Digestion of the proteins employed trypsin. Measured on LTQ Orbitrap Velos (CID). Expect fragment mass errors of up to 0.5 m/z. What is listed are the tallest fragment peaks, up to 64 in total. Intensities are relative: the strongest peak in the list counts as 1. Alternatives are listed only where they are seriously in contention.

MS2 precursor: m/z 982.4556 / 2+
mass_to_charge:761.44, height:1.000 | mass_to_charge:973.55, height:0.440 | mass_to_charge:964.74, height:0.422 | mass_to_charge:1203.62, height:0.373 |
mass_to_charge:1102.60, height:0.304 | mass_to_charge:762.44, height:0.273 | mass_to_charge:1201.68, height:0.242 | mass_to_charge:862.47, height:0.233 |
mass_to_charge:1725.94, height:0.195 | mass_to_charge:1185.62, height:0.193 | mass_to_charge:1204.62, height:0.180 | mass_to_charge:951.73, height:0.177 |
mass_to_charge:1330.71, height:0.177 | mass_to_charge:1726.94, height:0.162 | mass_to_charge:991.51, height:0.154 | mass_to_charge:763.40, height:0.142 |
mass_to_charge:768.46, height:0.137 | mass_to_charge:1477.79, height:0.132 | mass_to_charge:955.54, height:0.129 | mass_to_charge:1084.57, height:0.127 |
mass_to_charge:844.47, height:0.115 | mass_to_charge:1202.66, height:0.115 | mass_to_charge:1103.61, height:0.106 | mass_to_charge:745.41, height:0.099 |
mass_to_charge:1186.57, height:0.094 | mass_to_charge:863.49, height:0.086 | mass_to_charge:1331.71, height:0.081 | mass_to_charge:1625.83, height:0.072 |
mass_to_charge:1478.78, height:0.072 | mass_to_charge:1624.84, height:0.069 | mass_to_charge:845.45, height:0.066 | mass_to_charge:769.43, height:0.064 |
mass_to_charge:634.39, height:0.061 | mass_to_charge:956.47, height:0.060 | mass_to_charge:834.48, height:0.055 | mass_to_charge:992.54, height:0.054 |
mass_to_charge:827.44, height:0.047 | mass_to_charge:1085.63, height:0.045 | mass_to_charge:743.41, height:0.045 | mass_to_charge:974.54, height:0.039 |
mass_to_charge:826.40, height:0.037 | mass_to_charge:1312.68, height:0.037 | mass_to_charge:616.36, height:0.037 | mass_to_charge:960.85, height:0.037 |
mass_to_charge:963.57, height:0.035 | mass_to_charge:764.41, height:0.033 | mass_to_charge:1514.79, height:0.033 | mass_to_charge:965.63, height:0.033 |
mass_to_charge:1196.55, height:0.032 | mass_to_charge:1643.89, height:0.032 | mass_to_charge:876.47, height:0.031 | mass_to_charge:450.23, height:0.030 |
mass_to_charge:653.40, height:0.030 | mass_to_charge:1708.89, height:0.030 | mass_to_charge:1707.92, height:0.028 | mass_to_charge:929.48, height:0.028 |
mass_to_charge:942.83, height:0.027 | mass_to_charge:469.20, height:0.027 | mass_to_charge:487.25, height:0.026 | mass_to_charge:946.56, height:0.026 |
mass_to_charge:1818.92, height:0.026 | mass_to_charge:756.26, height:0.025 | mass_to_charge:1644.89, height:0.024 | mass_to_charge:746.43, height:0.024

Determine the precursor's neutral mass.
1962.897 Da [(m/z − 1.00728) × 2].

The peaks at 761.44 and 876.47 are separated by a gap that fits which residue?
Gap of 115.03 observed, consistent with residue mass 115.03 for aspartate (D).

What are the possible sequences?
HTTFFEVEPDPTLECAK - 99%

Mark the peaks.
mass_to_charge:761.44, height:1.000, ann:y7 | mass_to_charge:973.55, height:0.440, ann:? | mass_to_charge:964.74, height:0.422, ann:? | mass_to_charge:1203.62, height:0.373, ann:b10 |
mass_to_charge:1102.60, height:0.304, ann:y10 | mass_to_charge:762.44, height:0.273, ann:y7 M+1 | mass_to_charge:1201.68, height:0.242, ann:y11 | mass_to_charge:862.47, height:0.233, ann:b7 |
mass_to_charge:1725.94, height:0.195, ann:y15 | mass_to_charge:1185.62, height:0.193, ann:b10-H2O | mass_to_charge:1204.62, height:0.180, ann:b10 M+1 | mass_to_charge:951.73, height:0.177, ann:? |
mass_to_charge:1330.71, height:0.177, ann:y12 | mass_to_charge:1726.94, height:0.162, ann:y15 M+1 | mass_to_charge:991.51, height:0.154, ann:b8 | mass_to_charge:763.40, height:0.142, ann:b6 |
mass_to_charge:768.46, height:0.137, ann:? | mass_to_charge:1477.79, height:0.132, ann:y13 | mass_to_charge:955.54, height:0.129, ann:y9-H2O | mass_to_charge:1084.57, height:0.127, ann:y10-H2O |
mass_to_charge:844.47, height:0.115, ann:b7-H2O | mass_to_charge:1202.66, height:0.115, ann:y11 M+1 | mass_to_charge:1103.61, height:0.106, ann:y10 M+1 | mass_to_charge:745.41, height:0.099, ann:b6-H2O |
mass_to_charge:1186.57, height:0.094, ann:b10-H2O M+1 | mass_to_charge:863.49, height:0.086, ann:? | mass_to_charge:1331.71, height:0.081, ann:y12 M+1 | mass_to_charge:1625.83, height:0.072, ann:? |
mass_to_charge:1478.78, height:0.072, ann:y13 M+1 | mass_to_charge:1624.84, height:0.069, ann:y14 | mass_to_charge:845.45, height:0.066, ann:? | mass_to_charge:769.43, height:0.064, ann:? |
mass_to_charge:634.39, height:0.061, ann:b5 | mass_to_charge:956.47, height:0.060, ann:? | mass_to_charge:834.48, height:0.055, ann:a7 | mass_to_charge:992.54, height:0.054, ann:b8 M+1 |
mass_to_charge:827.44, height:0.047, ann:? | mass_to_charge:1085.63, height:0.045, ann:? | mass_to_charge:743.41, height:0.045, ann:y7-H2O | mass_to_charge:974.54, height:0.039, ann:? |
mass_to_charge:826.40, height:0.037, ann:? | mass_to_charge:1312.68, height:0.037, ann:y12-H2O | mass_to_charge:616.36, height:0.037, ann:b5-H2O | mass_to_charge:960.85, height:0.037, ann:? |
mass_to_charge:963.57, height:0.035, ann:a8 | mass_to_charge:764.41, height:0.033, ann:b6 M+1 | mass_to_charge:1514.79, height:0.033, ann:b13 | mass_to_charge:965.63, height:0.033, ann:? |
mass_to_charge:1196.55, height:0.032, ann:? | mass_to_charge:1643.89, height:0.032, ann:b14 | mass_to_charge:876.47, height:0.031, ann:y8 | mass_to_charge:450.23, height:0.030, ann:y4 |
mass_to_charge:653.40, height:0.030, ann:? | mass_to_charge:1708.89, height:0.030, ann:? | mass_to_charge:1707.92, height:0.028, ann:y15-H2O | mass_to_charge:929.48, height:0.028, ann:? |
mass_to_charge:942.83, height:0.027, ann:? | mass_to_charge:469.20, height:0.027, ann:b4-H2O | mass_to_charge:487.25, height:0.026, ann:? | mass_to_charge:946.56, height:0.026, ann:? |
mass_to_charge:1818.92, height:0.026, ann:? | mass_to_charge:756.26, height:0.025, ann:? | mass_to_charge:1644.89, height:0.024, ann:b14 M+1 | mass_to_charge:746.43, height:0.024, ann:?

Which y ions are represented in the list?
y4, y7, y8, y10, y11, y12, y13, y14 and y15.